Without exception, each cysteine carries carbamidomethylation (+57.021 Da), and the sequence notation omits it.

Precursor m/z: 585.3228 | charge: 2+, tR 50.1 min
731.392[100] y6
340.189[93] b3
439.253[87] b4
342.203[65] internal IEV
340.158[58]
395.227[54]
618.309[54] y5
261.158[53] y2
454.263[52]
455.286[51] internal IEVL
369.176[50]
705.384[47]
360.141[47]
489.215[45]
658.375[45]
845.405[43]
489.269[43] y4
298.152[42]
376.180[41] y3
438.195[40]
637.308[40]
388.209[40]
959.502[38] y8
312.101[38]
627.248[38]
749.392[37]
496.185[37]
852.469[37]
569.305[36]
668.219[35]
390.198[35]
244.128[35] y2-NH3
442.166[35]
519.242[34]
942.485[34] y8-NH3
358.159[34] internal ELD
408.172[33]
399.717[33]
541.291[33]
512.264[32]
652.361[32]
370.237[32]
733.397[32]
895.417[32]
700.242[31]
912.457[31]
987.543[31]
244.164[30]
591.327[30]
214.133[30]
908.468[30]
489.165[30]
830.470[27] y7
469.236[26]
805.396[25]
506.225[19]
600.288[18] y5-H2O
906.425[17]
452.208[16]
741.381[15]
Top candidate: PIEVLELDNK, probability 99%
Calculated mass: 1168.6340 Da; Mass error: -2.5 ppm; Bonds covered: 7 of 9; Observed mass: 1168.631 Da; Peptide ends: one end was not made by the enzyme; Order taken from the database: P1-I2, N9-K10

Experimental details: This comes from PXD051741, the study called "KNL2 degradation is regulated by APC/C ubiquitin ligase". The sample originates from Arabidopsis thaliana. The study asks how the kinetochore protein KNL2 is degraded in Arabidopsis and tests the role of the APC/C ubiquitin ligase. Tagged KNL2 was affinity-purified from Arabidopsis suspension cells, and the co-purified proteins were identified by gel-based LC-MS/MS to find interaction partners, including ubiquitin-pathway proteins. The sample: extract: IgG bead affinity purification, in-gel tryptic digest. The proteins underwent trypsin digestion. Source instrument: maXis.